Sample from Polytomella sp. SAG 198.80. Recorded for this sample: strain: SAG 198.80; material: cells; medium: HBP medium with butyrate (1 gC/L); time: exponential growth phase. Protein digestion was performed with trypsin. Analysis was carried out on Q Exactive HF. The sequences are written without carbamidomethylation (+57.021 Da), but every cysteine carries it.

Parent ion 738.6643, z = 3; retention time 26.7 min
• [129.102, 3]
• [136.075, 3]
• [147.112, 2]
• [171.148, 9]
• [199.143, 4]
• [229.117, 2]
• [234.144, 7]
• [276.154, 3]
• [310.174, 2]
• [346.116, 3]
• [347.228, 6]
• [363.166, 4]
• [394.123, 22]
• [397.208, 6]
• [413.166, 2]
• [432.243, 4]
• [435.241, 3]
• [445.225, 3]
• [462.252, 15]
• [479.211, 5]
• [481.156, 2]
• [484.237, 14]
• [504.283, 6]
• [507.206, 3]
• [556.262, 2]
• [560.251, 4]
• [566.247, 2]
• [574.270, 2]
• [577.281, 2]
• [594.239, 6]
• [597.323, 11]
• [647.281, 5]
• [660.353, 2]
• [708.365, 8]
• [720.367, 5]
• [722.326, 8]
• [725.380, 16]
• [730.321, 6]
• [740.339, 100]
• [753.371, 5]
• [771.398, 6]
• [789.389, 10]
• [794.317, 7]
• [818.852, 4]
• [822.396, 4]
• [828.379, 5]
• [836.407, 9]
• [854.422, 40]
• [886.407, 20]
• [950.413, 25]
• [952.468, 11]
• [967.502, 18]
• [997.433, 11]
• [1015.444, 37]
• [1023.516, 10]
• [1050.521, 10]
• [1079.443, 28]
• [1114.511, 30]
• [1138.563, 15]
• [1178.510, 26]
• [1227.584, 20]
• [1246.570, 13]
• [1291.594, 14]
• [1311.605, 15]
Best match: VVESYGCQLVEGVM[+15.9949]SHEM[+15.9949]K
Match confidence: secure, 99%
Calculated monoisotopic mass: 2212.9803 Da | Error: -4.2 ppm | Intensity explained: 36% | Bond coverage: 10 of 18 | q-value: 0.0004 | Precursor neutral mass: 2212.971 Da
Peak identities:
y1: 147.11
y4: 560.25
y5: 647.28
y6: 794.32
y8: 950.41
y9: 1079.44
y10: 1178.51
y11: 1291.59
y14(2+): 818.85
b2: 199.14
y1-H2O: 129.10
y8-CH4SO: 886.41
y9-CH4SO: 1015.44
y10-CH4SO: 1114.51
b3-H2O: 310.17
b4-H2O: 397.21
b11-H2O: 1246.57
a2: 171.15
internal GCQ: 346.12
internal VESY: 479.21
imm. Y: 136.08